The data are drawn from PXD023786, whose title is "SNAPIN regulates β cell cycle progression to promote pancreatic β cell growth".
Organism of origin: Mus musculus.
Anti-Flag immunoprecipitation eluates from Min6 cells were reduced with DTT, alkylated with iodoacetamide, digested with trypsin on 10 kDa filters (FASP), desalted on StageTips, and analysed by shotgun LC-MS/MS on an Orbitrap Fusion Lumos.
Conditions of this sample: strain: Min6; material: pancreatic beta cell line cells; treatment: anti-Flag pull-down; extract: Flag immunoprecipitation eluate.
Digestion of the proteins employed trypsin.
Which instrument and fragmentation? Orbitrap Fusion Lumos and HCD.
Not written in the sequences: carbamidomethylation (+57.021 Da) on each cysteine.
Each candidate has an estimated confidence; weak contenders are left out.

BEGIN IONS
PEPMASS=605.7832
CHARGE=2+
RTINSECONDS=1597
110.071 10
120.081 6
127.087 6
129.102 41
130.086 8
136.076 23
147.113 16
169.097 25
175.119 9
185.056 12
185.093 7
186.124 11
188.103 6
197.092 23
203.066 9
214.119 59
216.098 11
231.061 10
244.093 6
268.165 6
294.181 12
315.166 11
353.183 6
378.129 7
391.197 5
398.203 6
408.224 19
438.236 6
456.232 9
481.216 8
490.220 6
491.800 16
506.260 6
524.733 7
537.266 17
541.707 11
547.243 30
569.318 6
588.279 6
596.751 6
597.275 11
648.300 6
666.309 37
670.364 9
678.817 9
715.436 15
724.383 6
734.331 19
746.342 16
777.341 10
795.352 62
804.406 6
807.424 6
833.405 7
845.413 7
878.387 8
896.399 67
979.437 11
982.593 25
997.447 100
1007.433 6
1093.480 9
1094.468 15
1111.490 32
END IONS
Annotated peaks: 120.081: imm. F, 129.102: y1-H2O+, 130.086: y1-NH3+, 147.113: y1+, 186.124: a2+, 188.103: internal-NT-CO, 197.092: b2-NH3+, 214.119: b2+, 216.098: internal-NT, 244.093: internal-EN, 294.181: y2+, 315.166: b3+, 391.197: y3-NH3+, 398.203: b4-H2O+, 408.224: y3+, 490.220: y8-H2O++, 537.266: y4+, 547.243: y9-H2O++, 597.275: precursor-NH3++, 648.300: y5-H2O+, 666.309: y5+, 777.341: y6-H2O+, 795.352: y6+, 878.387: y7-H2O+, 896.399: y7+, 979.437: y8-H2O+, 997.447: y8+, 1093.480: y9-H2O+, 1094.468: y9-NH3+, 1111.490: y9+
Match: VNTTEEENFK
ID confidence: high
Mods: none; Molecular formula: C51H79N13O21; Theoretical neutral mass: 1209.5513 Da; Error: +0.4 ppm; Share of listed intensity explained: 66%; Backbone bonds with an ion: 9 of 9; Source protein: Probable helicase senataxin (Setx, A2AKX3); Protein positions: 659-668; Organism: Mus musculus; Order taken from the database: none
Likely co-fragmented peptide: DDDNSEEGFHTIHSGR [z=3] - 175.119: y1+, 231.061: b2+, 456.232: y4+, 569.318: y5+, 670.364: y6+, 807.424: y7+